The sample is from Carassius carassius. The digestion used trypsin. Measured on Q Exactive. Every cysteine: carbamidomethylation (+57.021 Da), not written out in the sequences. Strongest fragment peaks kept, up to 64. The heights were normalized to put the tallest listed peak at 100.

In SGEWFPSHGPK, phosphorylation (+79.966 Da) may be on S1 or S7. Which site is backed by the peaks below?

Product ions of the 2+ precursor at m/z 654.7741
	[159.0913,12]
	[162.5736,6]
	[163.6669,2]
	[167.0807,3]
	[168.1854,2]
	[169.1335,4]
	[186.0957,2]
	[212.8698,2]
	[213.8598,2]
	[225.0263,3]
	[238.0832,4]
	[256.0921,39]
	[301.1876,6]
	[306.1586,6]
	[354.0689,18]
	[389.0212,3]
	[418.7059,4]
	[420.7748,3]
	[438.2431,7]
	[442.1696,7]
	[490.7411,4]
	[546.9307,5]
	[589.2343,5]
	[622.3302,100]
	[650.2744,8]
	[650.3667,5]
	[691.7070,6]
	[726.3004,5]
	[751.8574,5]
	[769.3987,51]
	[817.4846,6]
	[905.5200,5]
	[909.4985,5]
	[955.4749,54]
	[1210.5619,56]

S1 accounts for y6 at 622.3302, y7 at 769.3987 and y8 at 955.4749, which S7 cannot do. Site assignment: S1 (S(ph)GEWFPSHGPK).

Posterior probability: 99%
Assigned peaks: y3 = 301.19; y4 = 438.24; y6 = 622.33; y7 = 769.40; y8 = 955.47; b2 = 225.03; b3 = 354.07; b3-H3PO4 = 256.09; b4-H3PO4 = 442.17; b5-H3PO4 = 589.23; W immonium = 159.09